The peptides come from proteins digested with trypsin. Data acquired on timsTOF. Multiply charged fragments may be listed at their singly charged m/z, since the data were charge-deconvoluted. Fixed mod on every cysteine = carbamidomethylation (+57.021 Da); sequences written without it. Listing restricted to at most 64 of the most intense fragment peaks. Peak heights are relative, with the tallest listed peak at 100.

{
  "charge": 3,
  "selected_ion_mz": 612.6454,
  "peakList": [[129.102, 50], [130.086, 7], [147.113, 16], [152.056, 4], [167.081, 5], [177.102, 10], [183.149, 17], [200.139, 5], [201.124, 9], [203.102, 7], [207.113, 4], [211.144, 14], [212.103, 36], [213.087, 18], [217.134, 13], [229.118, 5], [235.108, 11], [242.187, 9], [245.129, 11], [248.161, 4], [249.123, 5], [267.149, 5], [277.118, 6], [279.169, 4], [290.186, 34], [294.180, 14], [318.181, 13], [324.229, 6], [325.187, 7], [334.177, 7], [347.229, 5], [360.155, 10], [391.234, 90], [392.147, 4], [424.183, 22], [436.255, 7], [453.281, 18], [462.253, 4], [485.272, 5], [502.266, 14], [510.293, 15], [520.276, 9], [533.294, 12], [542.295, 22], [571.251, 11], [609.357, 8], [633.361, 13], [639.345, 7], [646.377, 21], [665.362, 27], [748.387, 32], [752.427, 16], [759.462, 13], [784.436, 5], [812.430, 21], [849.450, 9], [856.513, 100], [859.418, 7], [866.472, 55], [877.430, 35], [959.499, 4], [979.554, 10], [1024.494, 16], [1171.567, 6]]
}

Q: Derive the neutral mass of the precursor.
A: With 1.00728 as the proton mass, (m/z − 1.00728) × 3 = 1834.914 Da.

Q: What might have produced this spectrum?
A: KIPNPDFFEDLEPFK (secure, 99%)

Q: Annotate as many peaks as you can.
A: 129.102: y1-H2O+; 130.086: y1-NH3+; 147.113: y1+; 242.187: b2+; 294.180: y2+; 325.187: internal IPN; 360.155: internal PDF; 391.234: y3+; 392.147: internal FED; 424.183: internal PNPD; 436.255: b4-NH3+; 453.281: b4+; 502.266: y4-H2O+; 520.276: y4+; 571.251: internal PNPDF; 633.361: y5+; 665.362: b6+; 748.387: y6+; 784.436: a7+; 812.430: b7+; 859.418: y7-H2O+; 877.430: y7+; 959.499: b8+; 1024.494: y8+; 1171.567: y9+

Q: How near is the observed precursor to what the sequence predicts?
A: The deviation from the calculated m/z of 612.6453 is +0.1 ppm.

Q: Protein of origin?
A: Calnexin (Canx, P35564), residues 402 to 416.

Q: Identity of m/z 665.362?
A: The peak at m/z 665.362 is assigned to b6+, which represents the first 6 residues (KIPNPD), charge 1+.

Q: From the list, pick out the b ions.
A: b2, b4, b6, b7 and b8.